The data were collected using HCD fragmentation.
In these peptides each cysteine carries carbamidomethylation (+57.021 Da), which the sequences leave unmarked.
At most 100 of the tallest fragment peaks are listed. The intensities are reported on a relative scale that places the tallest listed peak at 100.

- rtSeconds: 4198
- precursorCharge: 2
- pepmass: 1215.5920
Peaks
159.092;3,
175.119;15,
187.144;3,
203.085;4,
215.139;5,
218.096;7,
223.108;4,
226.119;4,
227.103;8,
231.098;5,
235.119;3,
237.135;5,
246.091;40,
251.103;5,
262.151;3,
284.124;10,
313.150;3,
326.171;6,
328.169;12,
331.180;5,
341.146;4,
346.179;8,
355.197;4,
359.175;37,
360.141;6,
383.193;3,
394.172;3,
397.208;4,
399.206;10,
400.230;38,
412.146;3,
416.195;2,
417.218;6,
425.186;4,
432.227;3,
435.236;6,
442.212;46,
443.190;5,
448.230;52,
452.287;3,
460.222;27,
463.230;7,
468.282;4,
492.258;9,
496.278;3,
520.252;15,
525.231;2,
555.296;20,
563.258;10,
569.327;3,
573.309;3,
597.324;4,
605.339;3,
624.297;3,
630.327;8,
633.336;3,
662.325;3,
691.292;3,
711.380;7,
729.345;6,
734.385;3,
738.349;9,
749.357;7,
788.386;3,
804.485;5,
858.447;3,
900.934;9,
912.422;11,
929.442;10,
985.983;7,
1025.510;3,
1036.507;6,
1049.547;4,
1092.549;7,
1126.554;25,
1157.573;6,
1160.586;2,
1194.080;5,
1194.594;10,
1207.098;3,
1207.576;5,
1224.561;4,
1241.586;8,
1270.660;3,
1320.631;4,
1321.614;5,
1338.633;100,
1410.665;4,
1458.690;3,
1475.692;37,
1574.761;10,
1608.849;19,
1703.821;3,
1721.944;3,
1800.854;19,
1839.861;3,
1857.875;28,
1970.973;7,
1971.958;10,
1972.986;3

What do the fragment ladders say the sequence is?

Precursor record: m/z 1215.5920 | charge 2+ | neutral mass 2429.169 Da.

The y series is read from the C-terminus and starts from water plus a proton (19.018):
y1 175.119: +156.101 = R
y2 262.151: +87.032 = S
y3 448.230: +186.079 = W
y4 563.258: +115.028 = D
y5 662.325: +99.067 = V
y6 749.357: +87.032 = S
y7 912.422: +163.065 = Y
y8 1025.510: +113.088 = L/I
y9 1126.554: +101.044 = T
y10 1241.586: +115.032 = D
y11 1338.633: +97.047 = P
y12 1475.692: +137.059 = H
y13 1574.761: +99.069 = V
y15 1800.854: +226.093 = a gap that fits E + P (order open)
y16 1857.875: +57.021 = G
y17 1970.973: +113.098 = L/I
Whole peptide (MH+) minus the last y ion: 459.20 = residues not identified by this step

Reading the b ions from the N-terminus, with a proton (1.007) as the start:
b2 246.091: +245.084 = a gap that fits M + N (order open)
b3 359.175: +113.084 = L/I
b4 460.222: +101.047 = T
b5 573.309: +113.087 = L/I
b6 630.327: +57.018 = G
b(n) 1092.549: +462.222 = residues not identified by this step

Combined: {245.084}LTLG{226.093}VHPDTLYSVDWSR. These steps give only the mass of each gap. L stands for leucine or isoleucine, which have the same mass.

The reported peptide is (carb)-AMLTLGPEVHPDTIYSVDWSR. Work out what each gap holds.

The gap of 245.084 is (carb)-AM, calculated 245.083.
The gap of 226.093 is PE, calculated 226.095.
The whole peptide comes to 2429.169 Da, against 2429.169 measured.

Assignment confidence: 0.99
Fragment annotation: 159.09 (imm(W)), 175.12 (y1), 187.14 (internal LT-CO), 215.14 (internal LT), 218.10 (a2), 223.11 (internal YS-CO), 227.10 (internal PE), 235.12 (internal HP), 237.14 (internal VH), 246.09 (b2), 251.10 (internal YS), 262.15 (y2), 284.12 (internal GPE), 326.17 (internal PEV), 328.17 (internal MLT-H2O), 331.18 (a3), 346.18 (internal MLT), 359.18 (b3), 383.19 (internal GPEV), 397.21 (internal LGPE), 432.23 (a4), 442.21 (b4-H2O), 448.23 (y3), 460.22 (b4), 463.23 (internal PEVH), 555.30 (b5-H2O), 563.26 (y4), 573.31 (b5), 630.33 (b6), 662.33 (y5), 729.35 (y12-H2O^2), 738.35 (y12^2), 749.36 (y6), 900.93 (y15^2), 912.42 (y7), 929.44 (y16^2), 985.98 (y17^2), 1025.51 (y8), 1036.51 (y18^2), 1092.55 (b10), 1126.55 (y9), 1224.56 (y10-NH3), 1241.59 (y10), 1320.63 (y11-H2O), 1321.61 (y11-NH3), 1338.63 (y11), 1475.69 (y12), 1574.76 (y13), 1800.85 (y15), 1839.86 (y16-H2O), 1857.88 (y16), 1970.97 (y17)